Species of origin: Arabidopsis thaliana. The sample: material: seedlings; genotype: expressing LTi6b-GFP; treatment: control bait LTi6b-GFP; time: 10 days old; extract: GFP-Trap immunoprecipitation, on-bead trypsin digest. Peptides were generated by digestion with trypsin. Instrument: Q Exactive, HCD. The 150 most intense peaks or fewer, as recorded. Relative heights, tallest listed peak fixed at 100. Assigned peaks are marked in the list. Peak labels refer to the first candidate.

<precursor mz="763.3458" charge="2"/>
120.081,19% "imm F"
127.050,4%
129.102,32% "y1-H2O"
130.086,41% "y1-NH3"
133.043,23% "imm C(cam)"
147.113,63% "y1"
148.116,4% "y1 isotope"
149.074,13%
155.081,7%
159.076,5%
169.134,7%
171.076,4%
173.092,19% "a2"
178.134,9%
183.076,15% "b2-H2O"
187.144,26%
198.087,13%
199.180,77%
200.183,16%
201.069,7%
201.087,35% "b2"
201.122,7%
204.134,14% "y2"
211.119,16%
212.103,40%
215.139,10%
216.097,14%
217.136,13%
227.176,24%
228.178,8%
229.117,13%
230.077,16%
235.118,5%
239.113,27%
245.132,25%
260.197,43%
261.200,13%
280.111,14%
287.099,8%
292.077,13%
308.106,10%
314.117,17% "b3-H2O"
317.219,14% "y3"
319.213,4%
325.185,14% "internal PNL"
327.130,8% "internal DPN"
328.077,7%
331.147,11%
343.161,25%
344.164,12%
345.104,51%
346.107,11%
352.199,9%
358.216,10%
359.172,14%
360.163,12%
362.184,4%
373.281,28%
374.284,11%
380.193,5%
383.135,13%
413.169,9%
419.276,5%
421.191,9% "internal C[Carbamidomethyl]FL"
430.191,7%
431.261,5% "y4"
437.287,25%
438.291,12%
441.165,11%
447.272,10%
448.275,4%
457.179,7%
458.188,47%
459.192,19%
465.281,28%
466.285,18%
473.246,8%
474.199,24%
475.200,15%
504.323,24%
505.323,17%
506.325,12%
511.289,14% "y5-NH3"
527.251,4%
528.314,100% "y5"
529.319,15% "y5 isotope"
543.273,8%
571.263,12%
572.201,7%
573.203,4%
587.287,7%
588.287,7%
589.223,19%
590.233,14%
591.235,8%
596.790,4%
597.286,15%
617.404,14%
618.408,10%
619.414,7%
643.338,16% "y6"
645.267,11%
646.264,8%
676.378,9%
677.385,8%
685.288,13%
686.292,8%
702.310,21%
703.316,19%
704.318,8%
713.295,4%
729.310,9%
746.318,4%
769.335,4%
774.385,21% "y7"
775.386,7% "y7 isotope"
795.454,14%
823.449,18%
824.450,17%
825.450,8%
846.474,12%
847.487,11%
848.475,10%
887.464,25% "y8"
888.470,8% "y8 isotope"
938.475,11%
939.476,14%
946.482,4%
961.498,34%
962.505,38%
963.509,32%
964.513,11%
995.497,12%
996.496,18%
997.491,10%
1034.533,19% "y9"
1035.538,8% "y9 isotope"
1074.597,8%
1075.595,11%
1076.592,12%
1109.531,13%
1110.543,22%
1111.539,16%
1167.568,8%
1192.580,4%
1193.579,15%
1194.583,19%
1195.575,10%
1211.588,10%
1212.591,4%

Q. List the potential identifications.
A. EAMC[Carbamidomethyl]FLMDPNLGK (99%)

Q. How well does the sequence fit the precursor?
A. The m/z calculates to 763.3460, so the error is -0.3 ppm.

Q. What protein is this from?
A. Cellulose synthase A catalytic subunit 3 [UDP-forming] (CESA3, Q941L0), residues 558 to 570; it is shared, with other genes numbering 1.

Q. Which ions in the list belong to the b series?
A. b2.